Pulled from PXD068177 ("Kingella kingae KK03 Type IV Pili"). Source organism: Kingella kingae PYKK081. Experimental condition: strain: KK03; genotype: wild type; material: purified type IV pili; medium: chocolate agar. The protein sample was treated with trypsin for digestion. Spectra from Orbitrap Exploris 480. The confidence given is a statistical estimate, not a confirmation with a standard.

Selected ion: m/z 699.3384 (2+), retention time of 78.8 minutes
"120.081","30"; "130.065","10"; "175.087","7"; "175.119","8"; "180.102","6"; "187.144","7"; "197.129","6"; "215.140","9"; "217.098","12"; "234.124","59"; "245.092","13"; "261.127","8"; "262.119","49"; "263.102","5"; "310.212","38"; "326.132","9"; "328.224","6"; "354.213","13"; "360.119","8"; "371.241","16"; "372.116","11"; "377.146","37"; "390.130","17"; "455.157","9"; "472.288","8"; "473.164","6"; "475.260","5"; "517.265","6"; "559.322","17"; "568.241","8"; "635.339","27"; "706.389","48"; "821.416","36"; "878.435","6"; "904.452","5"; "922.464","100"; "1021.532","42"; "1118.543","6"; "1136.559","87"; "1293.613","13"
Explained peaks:
175.119 y1
371.241 y3
472.288 y4
559.322 y5
706.389 y6
821.416 y7
922.464 y8
1021.532 y9
1136.559 y10
262.119 b2
377.146 b3
354.213 y3-NH3
904.452 y8-H2O
1118.543 y10-H2O
245.092 b2-NH3
360.119 b3-NH3
234.124 a2
197.129 int. PV
263.102 int. FD
120.081 imm. F
Best hit: NFDVTDFSTPVR (0.99)
Elemental formula: C62H92N16O21; Precursor error: -0.0 ppm; Share of listed intensity explained: 73%; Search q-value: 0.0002; Source protein: Type IV pilus biogenesis and competence protein pilQ (pilQ, A0AAX2J4L8); Organism: Kingella kingae; Precursor neutral mass: 1396.662 Da